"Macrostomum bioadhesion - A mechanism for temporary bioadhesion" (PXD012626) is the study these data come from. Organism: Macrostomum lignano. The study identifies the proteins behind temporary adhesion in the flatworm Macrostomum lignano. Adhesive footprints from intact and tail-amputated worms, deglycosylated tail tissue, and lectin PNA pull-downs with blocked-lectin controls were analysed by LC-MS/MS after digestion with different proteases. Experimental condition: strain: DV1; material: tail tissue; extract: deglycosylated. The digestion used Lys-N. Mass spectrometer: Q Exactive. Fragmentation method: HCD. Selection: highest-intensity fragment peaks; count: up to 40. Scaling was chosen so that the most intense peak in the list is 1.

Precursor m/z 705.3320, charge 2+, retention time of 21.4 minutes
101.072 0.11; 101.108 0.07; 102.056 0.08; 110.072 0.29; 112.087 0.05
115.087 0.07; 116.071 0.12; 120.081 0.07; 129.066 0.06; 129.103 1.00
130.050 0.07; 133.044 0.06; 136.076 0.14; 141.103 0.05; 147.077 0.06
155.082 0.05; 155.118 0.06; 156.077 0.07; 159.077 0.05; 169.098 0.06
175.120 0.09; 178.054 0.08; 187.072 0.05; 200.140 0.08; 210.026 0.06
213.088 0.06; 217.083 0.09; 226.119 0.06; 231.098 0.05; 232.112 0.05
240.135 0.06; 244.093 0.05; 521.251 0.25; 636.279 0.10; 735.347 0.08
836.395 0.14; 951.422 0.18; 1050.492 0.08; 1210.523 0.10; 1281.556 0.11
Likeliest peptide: KAC[Carbamidomethyl]VDTVDGGRMT (prob. 99%)
Chemical formula: C55H96N18O21S2
Calculated monoisotopic mass: 1408.6439 Da
Error: +3.9 ppm
Intensity explained: 31%
Neutral mass: 1408.649 Da
Residues the ladder does not order: G9-T13
Fragment assignments:
ion	m/z
a1	101.11
y1-18	102.06
Imm-R-17	112.09
Imm-C(cam)	133.04
b2	200.14
y5	521.25
y6	636.28
y7	735.35
y8	836.40
y9	951.42
y10	1050.49
y11	1210.52
y12	1281.56